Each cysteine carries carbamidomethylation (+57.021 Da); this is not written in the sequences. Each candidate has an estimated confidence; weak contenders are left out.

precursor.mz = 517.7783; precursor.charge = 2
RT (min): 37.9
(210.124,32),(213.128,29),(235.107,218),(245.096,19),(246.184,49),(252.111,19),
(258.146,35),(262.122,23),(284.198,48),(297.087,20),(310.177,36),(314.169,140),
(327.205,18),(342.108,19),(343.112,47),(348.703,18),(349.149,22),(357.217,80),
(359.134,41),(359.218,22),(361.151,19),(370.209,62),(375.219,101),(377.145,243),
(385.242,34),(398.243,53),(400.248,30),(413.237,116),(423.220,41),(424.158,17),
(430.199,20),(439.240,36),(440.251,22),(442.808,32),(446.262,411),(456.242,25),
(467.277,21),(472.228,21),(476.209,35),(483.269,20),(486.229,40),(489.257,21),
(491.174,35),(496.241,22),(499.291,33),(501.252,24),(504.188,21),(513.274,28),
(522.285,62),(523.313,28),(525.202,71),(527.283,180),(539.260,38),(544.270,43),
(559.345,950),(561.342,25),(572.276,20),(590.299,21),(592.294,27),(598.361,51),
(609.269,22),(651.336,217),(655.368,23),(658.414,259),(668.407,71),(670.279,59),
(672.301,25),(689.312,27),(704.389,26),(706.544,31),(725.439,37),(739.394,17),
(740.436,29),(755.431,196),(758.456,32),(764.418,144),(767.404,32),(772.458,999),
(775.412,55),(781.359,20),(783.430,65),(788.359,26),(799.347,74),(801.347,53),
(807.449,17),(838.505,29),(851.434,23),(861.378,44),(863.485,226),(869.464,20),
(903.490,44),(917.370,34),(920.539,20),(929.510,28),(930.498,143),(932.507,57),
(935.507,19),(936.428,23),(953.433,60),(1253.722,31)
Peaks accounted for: 246.18 = y2 +VK; 375.22 = y3 +E; 446.26 = y4 +A; 559.35 = y5 +I; 658.41 = y6 +V; 772.46 = y7 +N; 377.15 = b3 +DFN; 476.21 = b4 +V; 357.22 = y3-H2O; 755.43 = y7-NH3; 245.10 = b2-H2O; 359.13 = b3-H2O; 572.28 = b5-NH3; 235.11 = a2; 349.15 = a3; 284.20 = int VIA; 314.17 = int IAE; 327.21 = int NVI; 398.24 = int NVIA; 413.24 = int VIAE
Possible identities:
- DFNVIAEVK (99%)
Mods: none; Cleavages seen: 6 of 8; Taxon: Flavobacterium johnsoniae

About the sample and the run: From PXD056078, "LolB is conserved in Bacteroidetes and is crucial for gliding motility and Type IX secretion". Source species: Flavobacterium johnsoniae. The protease used was trypsin. Acquisition instrument: timsTOF Pro.